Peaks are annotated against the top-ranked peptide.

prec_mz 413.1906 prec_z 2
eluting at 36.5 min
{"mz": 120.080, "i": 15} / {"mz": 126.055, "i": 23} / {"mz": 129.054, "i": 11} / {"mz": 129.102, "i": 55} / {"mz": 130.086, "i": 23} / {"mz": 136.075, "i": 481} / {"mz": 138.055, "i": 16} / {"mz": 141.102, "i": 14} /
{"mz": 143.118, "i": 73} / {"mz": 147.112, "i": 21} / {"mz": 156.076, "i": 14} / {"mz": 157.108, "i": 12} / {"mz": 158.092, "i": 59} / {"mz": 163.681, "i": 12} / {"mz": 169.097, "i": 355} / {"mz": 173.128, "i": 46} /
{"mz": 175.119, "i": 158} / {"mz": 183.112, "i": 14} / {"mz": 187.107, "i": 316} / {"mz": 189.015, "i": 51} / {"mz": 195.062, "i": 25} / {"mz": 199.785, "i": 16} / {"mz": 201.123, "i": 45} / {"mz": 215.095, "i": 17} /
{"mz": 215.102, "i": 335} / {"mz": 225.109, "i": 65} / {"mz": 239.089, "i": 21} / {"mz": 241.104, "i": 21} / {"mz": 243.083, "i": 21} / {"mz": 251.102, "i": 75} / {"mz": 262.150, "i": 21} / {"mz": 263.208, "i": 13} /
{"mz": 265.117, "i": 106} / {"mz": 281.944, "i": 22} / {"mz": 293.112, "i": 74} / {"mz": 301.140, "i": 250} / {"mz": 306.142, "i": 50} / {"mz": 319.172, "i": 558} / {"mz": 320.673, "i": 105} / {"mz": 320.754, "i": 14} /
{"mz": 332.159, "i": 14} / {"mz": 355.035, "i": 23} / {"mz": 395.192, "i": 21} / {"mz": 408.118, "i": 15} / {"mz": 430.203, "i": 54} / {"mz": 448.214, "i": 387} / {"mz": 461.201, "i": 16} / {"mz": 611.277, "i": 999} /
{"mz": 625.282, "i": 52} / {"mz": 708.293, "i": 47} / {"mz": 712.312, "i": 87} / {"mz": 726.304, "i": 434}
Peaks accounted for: 136.08 = Imm-Y, 157.11 = y1-H2O, 158.09 = y1-NH3, 175.12 = y1, 187.11 = a2, 215.10 = b2, 262.15 = y2, 265.12 = internal-YE-CO, 293.11 = internal-YE, 306.14 = y5++, 319.17 = y3, 430.20 = y4-H2O, 448.21 = y4, 611.28 = y5, 708.29 = y6-H2O, 726.30 = y6
Proposed sequence: VDYEGSR, 99%
Modifications: none
Precursor error: +0.2 ppm
Intensity explained: 71%
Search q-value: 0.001
From protein: Protein disulfide-isomerase A4 (PDIA4, P13667)
Protein positions: 149-155
Taxon: Homo sapiens
Observed mass: 824.367 Da
Order not shown by the fragments: none

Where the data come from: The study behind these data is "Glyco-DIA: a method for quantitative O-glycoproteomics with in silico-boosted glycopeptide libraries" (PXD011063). The analysed material came from Homo sapiens. Sample conditions: material: serum; depletion: top 12 abundant proteins depleted; extract: Jacalin lectin enrichment (T/Tn glycopeptides), high-pH fractionated. Enzyme: trypsin. Mass spectrometer: Orbitrap Fusion. Fragmentation method: HCD.